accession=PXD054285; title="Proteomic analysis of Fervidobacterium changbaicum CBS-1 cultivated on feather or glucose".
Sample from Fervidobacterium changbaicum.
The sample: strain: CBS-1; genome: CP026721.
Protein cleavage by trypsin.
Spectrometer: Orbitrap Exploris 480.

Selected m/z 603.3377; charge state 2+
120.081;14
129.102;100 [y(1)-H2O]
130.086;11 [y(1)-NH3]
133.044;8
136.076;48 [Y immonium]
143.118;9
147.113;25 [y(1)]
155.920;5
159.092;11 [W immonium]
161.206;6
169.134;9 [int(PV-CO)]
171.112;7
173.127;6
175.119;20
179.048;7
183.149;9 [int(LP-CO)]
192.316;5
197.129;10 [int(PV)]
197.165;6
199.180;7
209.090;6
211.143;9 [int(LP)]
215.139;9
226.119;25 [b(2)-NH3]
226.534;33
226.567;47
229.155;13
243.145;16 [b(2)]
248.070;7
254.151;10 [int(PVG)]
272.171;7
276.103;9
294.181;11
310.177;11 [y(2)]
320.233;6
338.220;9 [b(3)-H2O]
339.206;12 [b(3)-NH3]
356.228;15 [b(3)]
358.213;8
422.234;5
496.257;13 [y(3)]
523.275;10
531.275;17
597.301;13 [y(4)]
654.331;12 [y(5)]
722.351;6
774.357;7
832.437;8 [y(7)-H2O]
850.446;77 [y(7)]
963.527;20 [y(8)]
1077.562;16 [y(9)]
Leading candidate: KNLPVGTWYK
Probability: 0.99
PTMs: none
Formula: C58H88N14O14
Precursor mass error: +0.3 ppm
Backbone bonds with an ion: 8 of 9
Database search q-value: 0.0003
Taxon: Fervidobacterium changbaicum
Order not shown by the fragments: P4-V5